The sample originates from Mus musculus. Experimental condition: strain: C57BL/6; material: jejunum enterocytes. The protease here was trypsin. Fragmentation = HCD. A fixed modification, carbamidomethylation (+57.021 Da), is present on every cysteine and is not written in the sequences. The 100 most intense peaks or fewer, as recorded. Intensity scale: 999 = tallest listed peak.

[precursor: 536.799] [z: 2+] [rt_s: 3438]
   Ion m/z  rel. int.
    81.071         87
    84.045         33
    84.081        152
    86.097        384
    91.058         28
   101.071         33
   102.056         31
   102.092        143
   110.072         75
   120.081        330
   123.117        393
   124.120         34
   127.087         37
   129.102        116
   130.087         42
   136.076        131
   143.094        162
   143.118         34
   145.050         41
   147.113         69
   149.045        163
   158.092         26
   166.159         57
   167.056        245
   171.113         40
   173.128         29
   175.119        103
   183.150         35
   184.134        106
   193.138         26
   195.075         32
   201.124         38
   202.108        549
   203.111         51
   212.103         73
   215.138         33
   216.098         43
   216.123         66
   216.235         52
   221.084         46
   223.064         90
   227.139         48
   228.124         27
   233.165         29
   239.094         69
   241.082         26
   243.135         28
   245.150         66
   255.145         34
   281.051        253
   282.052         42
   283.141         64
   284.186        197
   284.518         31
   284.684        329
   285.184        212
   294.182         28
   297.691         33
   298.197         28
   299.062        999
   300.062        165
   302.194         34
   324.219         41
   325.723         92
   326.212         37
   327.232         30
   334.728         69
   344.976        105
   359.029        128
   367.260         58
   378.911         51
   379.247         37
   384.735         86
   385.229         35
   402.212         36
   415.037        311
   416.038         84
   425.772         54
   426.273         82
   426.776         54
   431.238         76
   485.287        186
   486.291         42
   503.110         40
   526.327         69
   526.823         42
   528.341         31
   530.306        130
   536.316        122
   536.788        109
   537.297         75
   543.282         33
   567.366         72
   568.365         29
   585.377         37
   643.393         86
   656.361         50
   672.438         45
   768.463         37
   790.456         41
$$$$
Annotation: 175.119 = y1, 431.238 = y4, 530.306 = y5, 643.393 = y6, 790.456 = y7, 212.103 = b2, 283.141 = b3, 158.092 = y1-17, 195.075 = b2-17, 127.087 = a1, 255.145 = a3, 84.045 = Q-17 immonium, 86.097 = L/I immonium, 101.071 = Q immonium, 120.081 = F immonium
Sequence: [+26.0157]-QGAFLVNAAR [0.65]
Precursor neutral mass: 1071.583 Da